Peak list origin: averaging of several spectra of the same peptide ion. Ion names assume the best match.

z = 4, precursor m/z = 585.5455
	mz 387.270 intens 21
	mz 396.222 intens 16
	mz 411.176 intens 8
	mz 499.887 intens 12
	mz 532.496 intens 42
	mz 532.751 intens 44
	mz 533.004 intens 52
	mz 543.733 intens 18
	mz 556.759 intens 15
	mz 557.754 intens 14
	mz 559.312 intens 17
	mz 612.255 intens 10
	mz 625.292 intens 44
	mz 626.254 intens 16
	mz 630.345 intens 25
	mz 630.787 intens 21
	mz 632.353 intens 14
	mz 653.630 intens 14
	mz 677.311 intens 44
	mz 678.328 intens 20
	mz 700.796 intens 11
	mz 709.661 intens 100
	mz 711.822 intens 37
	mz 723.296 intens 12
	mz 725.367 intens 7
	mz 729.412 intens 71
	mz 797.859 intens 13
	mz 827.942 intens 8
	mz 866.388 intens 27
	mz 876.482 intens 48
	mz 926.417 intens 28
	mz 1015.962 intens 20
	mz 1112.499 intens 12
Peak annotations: y(3) (387.27), y(5) (559.31), y(6) (630.35), y(7) (729.41), y(8) (876.48), y(12)(2+) (711.82), y(14)(2+) (797.86), y(15)(2+) (866.39), y(18)(3+) (653.63), y(19)(3+) (677.31), y(20)(3+) (709.66), y(20)(4+) (532.50), internal PAGAV (396.22), y(20)(4+) iso1 (532.75), y(20)(4+) iso2 (533.00)
Rank 1: VIPAGAVHGDDYMHFVAGDLVR (99%)
Formula: C105H159N29O30S; Share of listed intensity explained: 66%; Backbone bonds with an ion: 11 of 21; Order not fixed by the main ion series: V1-I2, G5-V7, G9-D10, D11-H14, G18-D19, L20-R22

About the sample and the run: Sample: Zea mays. Fragmentation technique: CID.